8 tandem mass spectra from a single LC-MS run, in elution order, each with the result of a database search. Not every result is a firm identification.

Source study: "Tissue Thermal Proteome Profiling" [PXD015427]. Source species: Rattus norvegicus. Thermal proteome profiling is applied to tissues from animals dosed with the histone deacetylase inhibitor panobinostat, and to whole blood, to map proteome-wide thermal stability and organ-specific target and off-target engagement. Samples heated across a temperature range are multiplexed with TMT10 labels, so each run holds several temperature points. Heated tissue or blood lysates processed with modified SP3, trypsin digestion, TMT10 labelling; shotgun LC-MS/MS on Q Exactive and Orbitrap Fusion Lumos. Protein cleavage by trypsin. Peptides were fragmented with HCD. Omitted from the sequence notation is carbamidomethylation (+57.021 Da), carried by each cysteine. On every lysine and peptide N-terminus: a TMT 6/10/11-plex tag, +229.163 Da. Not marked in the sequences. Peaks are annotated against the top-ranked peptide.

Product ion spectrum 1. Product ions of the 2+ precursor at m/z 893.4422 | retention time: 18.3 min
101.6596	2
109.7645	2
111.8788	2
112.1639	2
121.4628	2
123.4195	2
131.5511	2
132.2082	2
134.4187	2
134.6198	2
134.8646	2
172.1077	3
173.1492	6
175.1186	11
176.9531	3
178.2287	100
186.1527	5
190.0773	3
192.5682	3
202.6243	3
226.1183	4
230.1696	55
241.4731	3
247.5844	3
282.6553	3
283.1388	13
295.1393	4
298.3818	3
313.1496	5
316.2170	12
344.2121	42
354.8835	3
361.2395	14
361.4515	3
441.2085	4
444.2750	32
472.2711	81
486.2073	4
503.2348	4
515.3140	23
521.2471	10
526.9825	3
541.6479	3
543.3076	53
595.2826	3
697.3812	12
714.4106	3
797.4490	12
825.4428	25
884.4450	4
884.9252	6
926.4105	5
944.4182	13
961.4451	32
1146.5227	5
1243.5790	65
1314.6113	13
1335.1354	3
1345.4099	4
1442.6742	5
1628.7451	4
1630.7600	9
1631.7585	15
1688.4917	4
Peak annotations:
175.12,y1 +R
521.25,y4 +W(+15.99)GS
961.45,y9
1146.52,y11 +GQ
1243.58,y12 +P
1314.61,y13 +A
1442.67,y14 +Q
344.21,b1 +N
472.27,b2 +Q
543.31,b3 +A
697.38,b5 +PG
825.44,b6 +Q
503.23,y4-H2O
944.42,y9-NH3
316.22,a1
444.28,a2
515.31,a3
797.45,a6
884.45,precursor-H2O++
884.93,precursor-NH3++
226.12,int(QP)
283.14,int(PGQ)
313.15,int(PGAS)
441.21,int(PGASQ)
230.17,tag ion
Putative peptide: NQAPGQPGASQW(+15.99)GSR
ID confidence: 0.65
Runners-up: NQAPGQP(+15.99)GASQWGSR (0.05); other (0.30)

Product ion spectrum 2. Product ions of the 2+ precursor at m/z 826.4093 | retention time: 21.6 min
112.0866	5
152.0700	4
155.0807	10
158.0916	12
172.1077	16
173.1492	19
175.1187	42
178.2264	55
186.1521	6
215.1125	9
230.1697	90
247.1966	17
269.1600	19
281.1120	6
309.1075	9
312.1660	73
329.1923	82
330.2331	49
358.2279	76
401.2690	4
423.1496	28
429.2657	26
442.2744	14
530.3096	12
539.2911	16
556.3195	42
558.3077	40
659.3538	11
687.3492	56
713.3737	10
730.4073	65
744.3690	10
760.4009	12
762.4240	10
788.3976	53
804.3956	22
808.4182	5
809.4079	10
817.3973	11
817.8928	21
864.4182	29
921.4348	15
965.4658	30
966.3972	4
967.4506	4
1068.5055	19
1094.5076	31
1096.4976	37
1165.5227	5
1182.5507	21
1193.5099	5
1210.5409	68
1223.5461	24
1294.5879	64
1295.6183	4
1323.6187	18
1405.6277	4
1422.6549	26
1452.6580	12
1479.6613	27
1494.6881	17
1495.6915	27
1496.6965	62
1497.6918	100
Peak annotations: -
Putative peptide: unassigned

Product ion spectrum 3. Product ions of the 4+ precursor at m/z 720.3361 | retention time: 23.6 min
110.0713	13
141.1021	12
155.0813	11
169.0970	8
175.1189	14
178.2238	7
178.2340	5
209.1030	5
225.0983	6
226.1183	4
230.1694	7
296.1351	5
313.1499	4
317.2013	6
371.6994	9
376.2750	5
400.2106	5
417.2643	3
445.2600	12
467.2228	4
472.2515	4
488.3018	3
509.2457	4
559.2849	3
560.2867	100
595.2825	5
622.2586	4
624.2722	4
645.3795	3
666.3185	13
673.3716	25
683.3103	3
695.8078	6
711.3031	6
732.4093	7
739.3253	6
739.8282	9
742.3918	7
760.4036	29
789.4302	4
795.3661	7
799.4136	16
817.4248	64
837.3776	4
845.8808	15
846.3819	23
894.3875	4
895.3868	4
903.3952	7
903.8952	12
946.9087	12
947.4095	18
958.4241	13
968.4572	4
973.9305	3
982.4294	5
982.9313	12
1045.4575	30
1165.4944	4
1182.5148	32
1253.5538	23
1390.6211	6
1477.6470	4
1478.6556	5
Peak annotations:
175.12,y1 +R
467.22,y3 +YE
595.28,y4 +Q
666.32,y5 +A
795.37,y6 +E
958.42,y7 +Y
1045.46,y8 +S
1182.51,y9 +H
1253.55,y10 +A
1390.62,y11 +H
695.81,y11++
1477.65,y12 +S
739.33,y12++
845.88,y15++ +GGV
903.40,y16++ +N(+0.98)
946.91,y17++ +S
982.43,y18++ +A
317.20,b1 +S
445.26,b2 +Q
560.29,b3 +D
673.37,b4 +L
760.40,b5 +S
817.42,b6 +G
1165.49,y9-NH3
894.39,y16-H2O++
742.39,b5-H2O
799.41,b6-H2O
417.26,a2
645.38,a4
732.41,a5
789.43,a6
141.10,int(PA-CO)
155.08,int(GP)
169.10,int(PA)
209.10,int(HA)
225.10,int(SH)
226.12,int(GPA)
296.14,int(SHA)
313.15,int(SGPA)
110.07,imm. H
230.17,tag ion
739.83,y12++ 13C
846.38,y15++ 13C
903.90,y16++ 13C
947.41,y17++ 13C
982.93,y18++ 13C
1478.66,y12 13C
Putative peptide: SQDLSGPASN(+0.98)GGVSHAHSYEAQYER selected as M+1
ID confidence: 0.90
Runners-up: n/a
PTMs: deamidation on N10
Bond coverage: 21 of 24
From protein: Ankyrin repeat domain 13a (Ankrd13a, A0A8I5ZL63)
Protein positions: 721-745
Residues the ladder does not order: G11-V13, Y23-E24

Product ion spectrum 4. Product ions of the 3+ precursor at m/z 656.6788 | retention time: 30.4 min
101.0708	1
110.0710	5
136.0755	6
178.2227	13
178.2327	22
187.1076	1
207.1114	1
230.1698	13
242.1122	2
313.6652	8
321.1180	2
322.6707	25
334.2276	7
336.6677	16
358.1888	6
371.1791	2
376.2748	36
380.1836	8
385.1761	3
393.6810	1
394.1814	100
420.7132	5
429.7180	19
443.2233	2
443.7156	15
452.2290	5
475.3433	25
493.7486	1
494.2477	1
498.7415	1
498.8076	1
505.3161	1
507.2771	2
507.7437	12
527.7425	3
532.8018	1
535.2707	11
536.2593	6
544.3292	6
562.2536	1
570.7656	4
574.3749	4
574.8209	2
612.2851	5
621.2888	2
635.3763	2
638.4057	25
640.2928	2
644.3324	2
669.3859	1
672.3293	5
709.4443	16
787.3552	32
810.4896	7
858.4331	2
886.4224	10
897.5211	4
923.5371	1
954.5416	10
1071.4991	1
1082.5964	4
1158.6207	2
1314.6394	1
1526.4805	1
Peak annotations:
376.27,y1 +K
475.34,y2 +V
638.41,y3 +Y
709.44,y4 +A
810.49,y5 +T
897.52,y6 +S
954.54,y7 +G
1082.60,y8 +Q
535.27,b2 +SW(+31.99)
672.33,b3 +H
336.67,b3++
787.36,b4 +D
394.18,b4++
886.42,b5 +V
443.72,b5++
507.74,b6++ +Q
1071.50,b7 +G
536.26,b7++
532.80,y8-H2O++
385.18,b4-H2O++
498.74,b6-H2O++
527.74,b7-NH3++
570.77,b8-H2O++
621.29,b9-H2O++
507.28,a2
644.33,a3
858.43,a5
101.07,imm. Q
110.07,imm. H
136.08,imm. Y
230.17,tag ion
Putative peptide: SW(+31.99)HDVQGSTAYVK
ID confidence: 0.90
Runners-up: n/a
PTMs: dioxidation on W2
Bond coverage: 11 of 12
From protein: Tumor protein D54 (Tpd52l2, Q6PCT3)
Protein positions: 96-108
Residues the ladder does not order: S1-W2

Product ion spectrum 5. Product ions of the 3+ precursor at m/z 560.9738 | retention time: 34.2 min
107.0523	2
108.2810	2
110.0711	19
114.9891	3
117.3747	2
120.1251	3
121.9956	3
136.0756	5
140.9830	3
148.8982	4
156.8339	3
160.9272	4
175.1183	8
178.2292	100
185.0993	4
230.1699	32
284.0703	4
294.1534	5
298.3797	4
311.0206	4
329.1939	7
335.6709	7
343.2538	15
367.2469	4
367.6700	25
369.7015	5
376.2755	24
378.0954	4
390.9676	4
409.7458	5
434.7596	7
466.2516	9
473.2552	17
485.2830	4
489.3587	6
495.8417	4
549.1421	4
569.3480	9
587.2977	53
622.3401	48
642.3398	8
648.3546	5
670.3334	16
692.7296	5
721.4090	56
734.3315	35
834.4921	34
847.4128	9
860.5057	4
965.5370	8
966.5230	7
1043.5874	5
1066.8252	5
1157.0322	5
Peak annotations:
175.12,y1 +R
329.19,y3 +GP
466.25,y4 +H
622.34,y6 +GV
721.41,y7 +V
834.49,y8 +L
473.26,b3 +AGN(+0.98)
587.30,b4 +N
734.33,b5 +M(+15.99)
847.41,b6 +L
670.33,b5-CH4SO
294.15,int(GVH)
110.07,imm. H
230.17,tag ion
Putative peptide: AGN(+0.98)NM(+15.99)LLVGVHGPR
ID confidence: 0.90
Runners-up: n/a
PTMs: deamidation on N3 and oxidation on M5
Bond coverage: 9 of 13
Residues the ladder does not order: A1-N3, G9-V10, G12-P13

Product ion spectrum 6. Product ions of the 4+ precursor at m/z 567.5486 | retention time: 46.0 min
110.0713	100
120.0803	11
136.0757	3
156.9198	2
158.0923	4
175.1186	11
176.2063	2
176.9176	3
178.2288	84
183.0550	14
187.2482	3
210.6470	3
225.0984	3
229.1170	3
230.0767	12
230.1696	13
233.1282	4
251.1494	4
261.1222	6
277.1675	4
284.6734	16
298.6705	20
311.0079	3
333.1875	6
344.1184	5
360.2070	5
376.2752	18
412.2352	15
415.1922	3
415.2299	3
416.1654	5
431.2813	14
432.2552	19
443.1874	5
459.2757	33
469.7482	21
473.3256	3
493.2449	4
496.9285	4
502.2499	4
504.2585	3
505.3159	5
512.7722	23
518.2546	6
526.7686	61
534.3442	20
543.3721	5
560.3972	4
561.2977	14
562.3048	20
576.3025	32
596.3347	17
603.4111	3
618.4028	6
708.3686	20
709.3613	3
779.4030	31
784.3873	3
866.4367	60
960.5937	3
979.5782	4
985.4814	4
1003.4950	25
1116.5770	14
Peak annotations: -
Putative peptide: no confident match

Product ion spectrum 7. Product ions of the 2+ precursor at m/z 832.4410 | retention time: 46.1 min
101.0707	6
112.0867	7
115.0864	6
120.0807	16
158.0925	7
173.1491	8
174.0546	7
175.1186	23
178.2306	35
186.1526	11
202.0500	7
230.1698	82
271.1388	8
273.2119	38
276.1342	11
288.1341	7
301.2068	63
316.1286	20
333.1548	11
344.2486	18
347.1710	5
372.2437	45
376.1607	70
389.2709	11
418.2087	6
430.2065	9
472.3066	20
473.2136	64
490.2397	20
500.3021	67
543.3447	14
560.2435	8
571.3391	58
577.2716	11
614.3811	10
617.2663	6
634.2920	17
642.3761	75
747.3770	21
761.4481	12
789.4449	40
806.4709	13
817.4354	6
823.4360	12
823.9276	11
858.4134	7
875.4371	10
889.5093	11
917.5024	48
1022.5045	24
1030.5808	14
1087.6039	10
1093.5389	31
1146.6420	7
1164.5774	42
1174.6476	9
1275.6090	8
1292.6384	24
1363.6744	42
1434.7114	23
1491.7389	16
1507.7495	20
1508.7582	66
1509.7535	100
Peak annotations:
175.12,y1 +R
490.24,y3 +PW(+31.99)
577.27,y4 +S
634.29,y5 +G
747.38,y6 +L
875.44,y7 +Q
1022.50,y8 +F
1093.54,y9 +A
1164.58,y10 +A
1292.64,y11 +Q
1363.67,y12 +A
301.21,b1 +A
372.24,b2 +A
500.30,b3 +Q
571.34,b4 +A
642.38,b5 +A
789.44,b6 +F
917.50,b7 +Q
1030.58,b8 +L
1087.60,b9 +G
1174.65,b10 +S
158.09,y1-NH3
376.16,y2-NH3
473.21,y3-NH3
560.24,y4-NH3
617.27,y5-NH3
858.41,y7-NH3
1275.61,y11-NH3
273.21,a1
344.25,a2
472.31,a3
543.34,a4
614.38,a5
761.45,a6
889.51,a7
1146.64,a10
823.44,precursor-H2O++
823.93,precursor-NH3++
271.14,int(AQA)
276.13,int(FQ)
288.13,int(PW(+31.99)-CO)
316.13,int(PW(+31.99))
347.17,int(AFQ)
418.21,int(QAAF)
101.07,imm. Q
112.09,imm. R-NH3
120.08,imm. F
230.17,tag ion
Putative peptide: AAQAAFQLGSPW(+31.99)R
ID confidence: 0.90
Runners-up: n/a
PTMs: dioxidation on W12
Bond coverage: 11 of 12
From protein: Aldehyde dehydrogenase, mitochondrial (Aldh2, P11884)
Protein positions: 84-96
Residues the ladder does not order: P11-W12

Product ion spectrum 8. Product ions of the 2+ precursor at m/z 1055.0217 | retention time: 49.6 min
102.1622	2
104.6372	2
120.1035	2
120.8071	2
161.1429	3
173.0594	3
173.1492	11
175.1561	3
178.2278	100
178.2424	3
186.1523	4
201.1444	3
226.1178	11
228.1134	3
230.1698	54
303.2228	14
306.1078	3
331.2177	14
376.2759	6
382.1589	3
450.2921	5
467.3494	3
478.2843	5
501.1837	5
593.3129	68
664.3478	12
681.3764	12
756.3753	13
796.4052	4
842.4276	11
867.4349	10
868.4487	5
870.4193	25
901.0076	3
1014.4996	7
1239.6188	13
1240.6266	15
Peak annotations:
376.28,y1 +K
681.38,y3 +W(+31.99)S
796.41,y4 +D
867.43,y5 +A
1014.50,y6 +F
1239.62,y8 +PQ
331.22,b1 +T
478.28,b2 +F
593.31,b3 +D
756.38,b4 +Y
870.42,b5 +N
664.35,y3-NH3
303.22,a1
450.29,a2
842.43,a5
226.12,int(PQ)
306.11,int(W(+31.99)S)
230.17,tag ion
1240.63,y8 13C
Putative peptide: TFDYNPQFADW(+31.99)SK
ID confidence: 0.90
Runners-up: n/a
PTMs: dioxidation on W11
Bond coverage: 10 of 12
From protein: Piwi-like RNA-mediated gene silencing 1 (Piwil1, D3ZTP9)
Protein positions: 470-482
Residues the ladder does not order: P6-Q7, W11-S12